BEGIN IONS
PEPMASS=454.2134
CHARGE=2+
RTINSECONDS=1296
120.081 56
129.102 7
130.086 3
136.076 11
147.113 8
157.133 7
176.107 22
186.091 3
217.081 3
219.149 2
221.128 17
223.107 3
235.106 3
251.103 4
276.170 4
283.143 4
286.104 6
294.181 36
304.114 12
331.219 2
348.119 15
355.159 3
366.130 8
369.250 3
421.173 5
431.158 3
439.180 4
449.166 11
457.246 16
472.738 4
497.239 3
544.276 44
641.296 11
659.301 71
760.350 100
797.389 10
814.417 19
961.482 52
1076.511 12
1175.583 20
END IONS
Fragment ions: 760.350 y6 | 659.301 y5 | 120.081 imm F | 544.276 y4 | 294.181 y2 | 221.128 a2 | 457.246 y3 | 348.119 internal DSY-18 | 304.114 internal TDS | 136.076 imm Y | 641.296 y5-18 | 147.113 y1 | 366.130 internal DSY | 129.102 y1-18 | 286.104 internal TDS-18 | 276.170 y2-18 | 251.103 internal SY | 217.081 internal TD | 130.086 y1-17 | 223.107 internal SY-28
Possible peptides:
* FTDSYFK, near certain
Chemical formula: C44H58N8O13
Calculated monoisotopic mass: 906.4123 Da
Error: -0.1 ppm
Explained intensity: 69%
Bond coverage: 6 of 6
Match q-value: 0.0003
Protein match: Uncharacterized protein (CHLRE_01g011000v5, A8HP90)
Position in protein: 148-154
Measured neutral mass: 906.412 Da
Order not fixed by the main ion series: none
Likely also present: ALVDFPEQERR, charge 3, m/z 453.91; its peaks: 331.219 y2 | 814.417 y6 | 961.482 y7 | 1076.511 y8 | 1175.583 y9

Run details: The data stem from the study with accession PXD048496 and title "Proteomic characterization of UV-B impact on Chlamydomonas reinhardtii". Biological source: Chlamydomonas reinhardtii. Peptides were produced with trypsin as the protease. Instrument for these spectra: Q Exactive HF.